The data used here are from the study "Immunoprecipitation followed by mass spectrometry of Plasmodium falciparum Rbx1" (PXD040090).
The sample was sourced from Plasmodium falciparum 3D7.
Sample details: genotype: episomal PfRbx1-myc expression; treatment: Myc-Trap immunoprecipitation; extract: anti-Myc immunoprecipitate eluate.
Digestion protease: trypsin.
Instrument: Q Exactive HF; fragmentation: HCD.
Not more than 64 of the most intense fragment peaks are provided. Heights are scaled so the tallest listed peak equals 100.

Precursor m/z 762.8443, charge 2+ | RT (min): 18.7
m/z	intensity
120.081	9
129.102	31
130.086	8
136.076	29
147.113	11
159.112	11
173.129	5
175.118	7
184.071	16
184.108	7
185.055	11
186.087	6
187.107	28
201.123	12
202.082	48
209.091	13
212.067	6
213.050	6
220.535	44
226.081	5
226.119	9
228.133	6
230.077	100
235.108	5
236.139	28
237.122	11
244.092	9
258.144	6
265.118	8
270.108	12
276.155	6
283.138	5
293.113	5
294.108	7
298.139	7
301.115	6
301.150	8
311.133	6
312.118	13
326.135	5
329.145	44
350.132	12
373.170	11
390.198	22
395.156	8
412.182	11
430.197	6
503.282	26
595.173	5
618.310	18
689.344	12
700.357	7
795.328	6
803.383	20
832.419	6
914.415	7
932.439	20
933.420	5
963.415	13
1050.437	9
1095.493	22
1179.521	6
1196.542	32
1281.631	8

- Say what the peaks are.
  y1 (147.11) | y2 (276.16) | y3 (390.20) | y4 (503.28) | y5 (618.31) | y6 (689.34) | y7 (803.38) | y8 (932.44) | y9 (1095.49) | y10 (1196.54) | b2 (230.08) | b3 (329.15) | b4 (430.20) | y1-H2O (129.10) | y1-NH3 (130.09) | y2-H2O (258.14) | y3-NH3 (373.17) | y8-H2O (914.42) | y10-NH3 (1179.52) | b2-H2O (212.07) | b2-NH3 (213.05) | b3-H2O (311.13) | b3-NH3 (312.12) | b4-H2O (412.18) | a2 (202.08) | a3 (301.15) | VT-CO internal (173.13) | NA internal (186.09) | VT internal (201.12) | EN-H2O internal (226.08) | LN internal (228.13) | TY-CO internal (237.12) | EN internal (244.09) | TY internal (265.12) | YE internal (293.11) | NAD internal (301.12) | imm(Y) (136.08)

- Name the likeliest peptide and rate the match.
  NDVTYENADLNEK [99%]

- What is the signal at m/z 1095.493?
  The m/z 1095.493 peak is y9, meaning the last 9 residues (YENADLNEK), charge 1+.